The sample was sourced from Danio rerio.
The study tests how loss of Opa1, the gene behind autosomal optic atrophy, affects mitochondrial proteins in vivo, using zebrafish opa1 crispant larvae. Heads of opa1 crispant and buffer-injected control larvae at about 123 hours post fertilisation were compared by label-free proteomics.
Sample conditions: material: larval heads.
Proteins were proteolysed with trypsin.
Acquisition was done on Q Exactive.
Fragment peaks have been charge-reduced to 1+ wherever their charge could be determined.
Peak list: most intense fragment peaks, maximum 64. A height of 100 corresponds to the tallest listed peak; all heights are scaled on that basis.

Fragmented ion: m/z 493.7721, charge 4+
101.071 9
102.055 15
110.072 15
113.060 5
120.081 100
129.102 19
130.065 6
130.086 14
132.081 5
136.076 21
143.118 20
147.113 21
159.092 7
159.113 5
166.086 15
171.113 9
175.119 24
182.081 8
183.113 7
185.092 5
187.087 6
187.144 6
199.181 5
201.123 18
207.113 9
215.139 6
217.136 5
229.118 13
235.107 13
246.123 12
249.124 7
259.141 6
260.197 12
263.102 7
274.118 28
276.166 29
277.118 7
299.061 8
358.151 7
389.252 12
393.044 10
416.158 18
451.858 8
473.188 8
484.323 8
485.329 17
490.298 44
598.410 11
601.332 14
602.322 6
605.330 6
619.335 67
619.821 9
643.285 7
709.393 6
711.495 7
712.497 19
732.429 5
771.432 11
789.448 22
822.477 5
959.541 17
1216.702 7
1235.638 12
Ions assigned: 147.11 y1 +K | 260.20 y2 +L | 1216.70 y10 | 416.16 b3 +DYH | 643.29 b5 +IN | 129.10 y1-18 | 130.09 y1-17 | 389.25 y3-18 | 605.33 y5-17 | 101.07 Imm-Q | 110.07 Imm-H | 120.08 Imm-F | 136.08 Imm-Y
Candidate sequences: {"DYHINLLRPDIQSFLK": 0.90}
PTMs: none; Formula: C91H142N24O25; Theoretical neutral mass: 1971.0578 Da; Error: +0.8 ppm; Bond coverage: 5 of 15; From protein: Complement factor B isoform X1 (cfb, A0ACD6B6J4); Protein positions: 730-745; Taxon: Danio rerio; Neutral mass: 1971.059 Da